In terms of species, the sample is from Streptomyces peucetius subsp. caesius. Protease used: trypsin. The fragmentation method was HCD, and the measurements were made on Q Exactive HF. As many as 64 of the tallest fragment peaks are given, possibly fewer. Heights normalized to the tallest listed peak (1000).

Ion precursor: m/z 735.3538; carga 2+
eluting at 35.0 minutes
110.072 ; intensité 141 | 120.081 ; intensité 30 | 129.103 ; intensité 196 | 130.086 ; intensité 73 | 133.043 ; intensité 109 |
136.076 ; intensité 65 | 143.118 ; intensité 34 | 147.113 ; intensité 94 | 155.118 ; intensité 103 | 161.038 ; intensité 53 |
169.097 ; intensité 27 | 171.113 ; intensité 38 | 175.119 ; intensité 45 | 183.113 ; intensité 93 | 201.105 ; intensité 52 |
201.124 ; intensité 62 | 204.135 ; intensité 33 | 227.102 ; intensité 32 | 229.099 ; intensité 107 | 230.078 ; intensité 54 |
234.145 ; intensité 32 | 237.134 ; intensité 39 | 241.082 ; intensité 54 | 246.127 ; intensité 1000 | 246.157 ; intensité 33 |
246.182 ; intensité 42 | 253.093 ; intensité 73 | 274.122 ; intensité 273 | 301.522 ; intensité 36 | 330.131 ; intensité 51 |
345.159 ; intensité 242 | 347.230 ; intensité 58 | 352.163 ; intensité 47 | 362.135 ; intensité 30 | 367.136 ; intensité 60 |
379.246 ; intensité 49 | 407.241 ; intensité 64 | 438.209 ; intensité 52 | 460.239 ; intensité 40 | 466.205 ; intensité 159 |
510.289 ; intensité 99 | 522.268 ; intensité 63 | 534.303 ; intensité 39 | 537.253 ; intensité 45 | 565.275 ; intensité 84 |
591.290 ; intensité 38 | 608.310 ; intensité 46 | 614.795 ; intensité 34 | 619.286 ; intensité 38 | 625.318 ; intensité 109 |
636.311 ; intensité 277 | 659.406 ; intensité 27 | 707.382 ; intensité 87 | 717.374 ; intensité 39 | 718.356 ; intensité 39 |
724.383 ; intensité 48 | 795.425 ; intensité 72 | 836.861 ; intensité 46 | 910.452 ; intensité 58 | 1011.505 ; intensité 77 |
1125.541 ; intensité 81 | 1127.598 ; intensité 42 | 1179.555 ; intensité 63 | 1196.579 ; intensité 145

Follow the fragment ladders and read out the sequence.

From precursor m/z 735.3538 and charge 2+, the neutral mass comes to 1468.693 Da.

y series read C-terminus first; origin at water plus a proton (19.018):
y1 147.113: +128.095 = K
y2 246.182: +99.069 = V
y3 347.230: +101.048 = T
y4 510.289: +163.059 = Y
y5 625.318: +115.029 = D
y6 724.383: +99.065 = V
y7 795.425: +71.042 = A
y8 910.452: +115.027 = D
y9 1011.505: +101.053 = T
y10 1125.541: +114.036 = N
y11 1196.579: +71.038 = A
Delta mass, final y ion to intact peptide (MH+): 273.12 = a mass that would fit C(+57.02) + L/I, or S + W

b-ion ladder, read starting at the N-terminus, from a single proton (1.007):
b2 274.122: +273.115 = a mass that would fit C(+57.02) + L/I, or S + W
b3 345.159: +71.037 = A

From these steps alone: (273.115 Da)ANTDAVDYTVK.

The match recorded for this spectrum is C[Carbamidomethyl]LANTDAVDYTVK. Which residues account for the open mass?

273.115 Da is C[Carbamidomethyl]L, whose residues add up to 273.115.
Whole peptide: calculated 1468.687 Da, measured 1468.693.

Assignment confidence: 99%
Labelled peaks: 129.103 [y1-H2O] | 130.086 [y1-NH3] | 133.043 [a1] | 136.076 [Y immonium] | 143.118 [AV-CO internal] | 147.113 [y1] | 171.113 [AV internal] | 183.113 [TV-H2O internal] | 201.124 [TV internal] | 246.127 [a2] | 246.182 [y2] | 274.122 [b2] | 345.159 [b3] | 347.230 [y3] | 510.289 [y4] | 625.318 [y5] | 724.383 [y6] | 795.425 [y7] | 910.452 [y8] | 1011.505 [y9] | 1125.541 [y10] | 1179.555 [y11-NH3] | 1196.579 [y11]